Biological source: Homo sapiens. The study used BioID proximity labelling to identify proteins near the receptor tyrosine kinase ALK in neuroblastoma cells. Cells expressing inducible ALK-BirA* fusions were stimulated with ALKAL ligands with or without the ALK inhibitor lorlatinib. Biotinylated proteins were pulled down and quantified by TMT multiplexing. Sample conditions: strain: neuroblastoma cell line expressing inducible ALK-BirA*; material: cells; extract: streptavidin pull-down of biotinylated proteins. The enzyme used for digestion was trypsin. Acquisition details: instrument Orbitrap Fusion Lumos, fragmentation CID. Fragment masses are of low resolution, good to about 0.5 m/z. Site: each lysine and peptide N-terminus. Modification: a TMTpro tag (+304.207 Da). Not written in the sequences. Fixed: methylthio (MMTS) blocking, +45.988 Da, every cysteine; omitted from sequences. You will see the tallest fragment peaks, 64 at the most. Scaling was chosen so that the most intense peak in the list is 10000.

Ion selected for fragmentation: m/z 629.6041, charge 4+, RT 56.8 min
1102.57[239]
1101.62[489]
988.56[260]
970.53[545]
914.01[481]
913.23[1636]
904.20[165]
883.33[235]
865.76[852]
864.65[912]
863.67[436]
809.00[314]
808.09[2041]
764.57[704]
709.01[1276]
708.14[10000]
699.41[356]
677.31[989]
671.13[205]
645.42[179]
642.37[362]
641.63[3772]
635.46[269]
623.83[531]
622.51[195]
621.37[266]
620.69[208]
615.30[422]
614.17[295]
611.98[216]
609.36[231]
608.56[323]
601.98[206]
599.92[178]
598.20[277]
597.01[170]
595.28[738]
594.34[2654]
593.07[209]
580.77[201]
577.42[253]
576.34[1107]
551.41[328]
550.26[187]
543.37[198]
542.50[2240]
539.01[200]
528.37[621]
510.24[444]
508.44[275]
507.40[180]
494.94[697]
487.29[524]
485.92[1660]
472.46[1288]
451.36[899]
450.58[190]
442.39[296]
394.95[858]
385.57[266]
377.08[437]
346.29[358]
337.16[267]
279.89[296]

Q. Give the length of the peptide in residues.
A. Length: 21 residues.

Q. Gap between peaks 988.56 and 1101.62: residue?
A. Measured gap 113.06 versus residue mass 113.08: a match to leucine or isoleucine (L/I).

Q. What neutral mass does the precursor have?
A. M = (m/z − 1.00728) × 4 = 2514.387 Da.

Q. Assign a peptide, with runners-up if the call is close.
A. TTSPPLSIPTTHLIHQPAGSR (confident, 99%)

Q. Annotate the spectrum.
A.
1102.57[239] b8 isotope
1101.62[489] b8
988.56[260] b7
970.53[545] b7-H2O
914.01[481] n/a
913.23[1636] y17++
904.20[165] n/a
883.33[235] n/a
865.76[852] n/a
864.65[912] y16++
863.67[436] n/a
809.00[314] n/a
808.09[2041] y15++
764.57[704] y14++
709.01[1276] n/a
708.14[10000] y13++
699.41[356] n/a
677.31[989] b16+++
671.13[205] n/a
645.42[179] n/a
642.37[362] n/a
641.63[3772] y18+++ or b10-H2O++
635.46[269] n/a
623.83[531] n/a
622.51[195] n/a
621.37[266] n/a
620.69[208] n/a
615.30[422] y6
614.17[295] n/a
611.98[216] n/a
609.36[231] n/a
608.56[323] n/a
601.98[206] n/a
599.92[178] n/a
598.20[277] n/a
597.01[170] n/a
595.28[738] b3 isotope
594.34[2654] b3
593.07[209] n/a
580.77[201] n/a
577.42[253] b3-H2O isotope
576.34[1107] b3-H2O
551.41[328] n/a
550.26[187] n/a
543.37[198] n/a
542.50[2240] n/a
539.01[200] n/a
528.37[621] n/a
510.24[444] n/a
508.44[275] n/a
507.40[180] b2
494.94[697] n/a
487.29[524] y5
485.92[1660] n/a
472.46[1288] y13+++
451.36[899] b6++
450.58[190] n/a
442.39[296] n/a
394.95[858] b5++
385.57[266] n/a
377.08[437] n/a
346.29[358] n/a
337.16[267] n/a
279.89[296] n/a

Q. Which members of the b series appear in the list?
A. b2, b3, b5, b6, b7, b8 and b16.

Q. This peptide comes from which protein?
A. Rho GTPase-activating protein 21 (ARHGAP21, Q5T5U3), residues 317 to 337.

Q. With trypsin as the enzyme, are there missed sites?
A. None.

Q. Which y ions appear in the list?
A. y5, y6, y13, y14, y15, y16 and y17.